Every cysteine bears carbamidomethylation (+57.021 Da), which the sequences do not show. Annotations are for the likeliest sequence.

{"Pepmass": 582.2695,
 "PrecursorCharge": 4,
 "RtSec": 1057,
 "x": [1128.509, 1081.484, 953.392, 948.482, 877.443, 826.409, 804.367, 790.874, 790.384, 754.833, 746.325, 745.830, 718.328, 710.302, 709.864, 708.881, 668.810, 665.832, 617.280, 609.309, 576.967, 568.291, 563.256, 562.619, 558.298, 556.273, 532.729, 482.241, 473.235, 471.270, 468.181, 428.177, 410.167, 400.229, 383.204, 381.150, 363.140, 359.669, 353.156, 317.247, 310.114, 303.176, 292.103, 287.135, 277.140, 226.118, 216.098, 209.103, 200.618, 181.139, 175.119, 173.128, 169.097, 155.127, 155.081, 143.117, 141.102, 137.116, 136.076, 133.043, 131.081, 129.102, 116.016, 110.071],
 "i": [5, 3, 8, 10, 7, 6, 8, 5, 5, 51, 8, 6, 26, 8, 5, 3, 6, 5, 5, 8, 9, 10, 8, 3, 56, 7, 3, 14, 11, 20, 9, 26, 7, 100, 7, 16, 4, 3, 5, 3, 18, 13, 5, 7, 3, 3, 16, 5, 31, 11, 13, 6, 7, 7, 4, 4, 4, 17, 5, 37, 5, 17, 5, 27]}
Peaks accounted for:
175.119	y1 +R
303.176	y3 +AG
400.229	y4 +P
200.618	y4²⁺
471.270	y5 +A
558.298	y6 +S
718.328	y7 +C
359.669	y7²⁺
310.114	b3 +GDH
381.150	b4 +A
468.181	b5 +S
710.302	b7 +LE
953.392	b9 +NE
1081.484	b10 +K
668.810	b13²⁺ +PGT
754.833	b15²⁺ +GD
804.367	b16²⁺ +V
383.204	y4-NH3
292.103	b3-H2O
363.140	b4-H2O
563.256	b6-H2O
532.729	b10-NH3²⁺
745.830	b15-H2O²⁺
746.325	b15-NH3²⁺
353.156	a4
141.102	internal AP-CO
155.081	internal PG
169.097	internal AP
209.103	internal HA
216.098	internal GTG
226.118	internal PAG
428.177	internal PGTGD
110.071	Imm-H
133.043	Imm-C(cam)
Candidate peptides:
1) GDHASLENEKPGTGDVCSAPAGR as its M+1 isotope: 0.90
Formula: C93H149N31O37S
Calculated monoisotopic mass: 2324.0451 Da
Cleavages seen: 14 of 22
Protein: Raftlin (RFTN1, Q14699)
Protein positions: 195-217
Protein's organism: Homo sapiens
Neutral mass: 2325.049 Da (M+1 peak)

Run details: The specimen is from Homo sapiens. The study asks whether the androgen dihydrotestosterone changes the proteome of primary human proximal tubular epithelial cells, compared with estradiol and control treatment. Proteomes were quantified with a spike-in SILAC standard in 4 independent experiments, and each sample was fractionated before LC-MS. Primary human proximal tubular epithelial cells treated with hormones; lysates mixed with heavy SILAC spike-in standard, digested, fractionated (about 9 fractions per sample), analysed by LC-MS/MS on a Q Exactive. Fragmented using HCD.